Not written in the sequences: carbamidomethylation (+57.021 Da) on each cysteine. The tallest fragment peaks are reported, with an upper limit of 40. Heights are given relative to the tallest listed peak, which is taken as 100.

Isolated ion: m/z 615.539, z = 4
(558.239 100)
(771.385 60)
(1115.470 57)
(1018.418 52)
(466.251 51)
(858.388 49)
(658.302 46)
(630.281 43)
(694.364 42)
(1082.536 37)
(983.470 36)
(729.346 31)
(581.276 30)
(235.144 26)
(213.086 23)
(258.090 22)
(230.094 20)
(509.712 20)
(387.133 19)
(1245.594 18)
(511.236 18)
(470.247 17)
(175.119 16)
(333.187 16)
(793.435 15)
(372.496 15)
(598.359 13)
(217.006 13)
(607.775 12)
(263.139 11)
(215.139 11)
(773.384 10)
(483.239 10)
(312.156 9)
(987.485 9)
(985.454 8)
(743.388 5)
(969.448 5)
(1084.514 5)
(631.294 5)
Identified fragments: y(1) +R at 175.119, y(3) +GT at 333.187, y(4) +H at 470.247, y(5) +C at 630.281, y(6) +V at 729.346, y(7) +E at 858.388, y(8) +C at 1018.418, y(8)++ at 509.712, y(9) +P at 1115.470, y(9)++ at 558.239, y(9)+++ at 372.496, y(10)++ +V at 607.775, b(4) at 511.236, b(5) +F at 658.302, b(6) +L at 771.385, b(8) +PD at 983.470, b(9) +V at 1082.536, b(10) +Y at 1245.594, a(2) at 215.139, a(4) at 483.239, a(6) at 743.388, internal-PD at 213.086, internal-PC-CO at 230.094, internal-VY-CO at 235.144, internal-PC at 258.090, internal-VY at 263.139, internal-PDV at 312.156, internal-PCE at 387.133
Proposed peptide: IEMHFLPDVYVPCEVCHGTR
Posterior probability: 0.99
Modifications: only the fixed ones | Intensity explained: 80% | Bonds covered: 14 of 19 | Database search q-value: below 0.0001 | Source protein: UvrABC system protein A (uvrA, P72481) | Protein positions: 751-770 | Species: Streptococcus mutans

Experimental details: The sample is from Streptococcus mutans serotype C. Recorded for this sample: material: cytoplasmic membrane; medium: Terleckyj defined medium; genotype: sfp deletion. The proteins were cleaved with trypsin. MS/MS acquired on Q Exactive HF.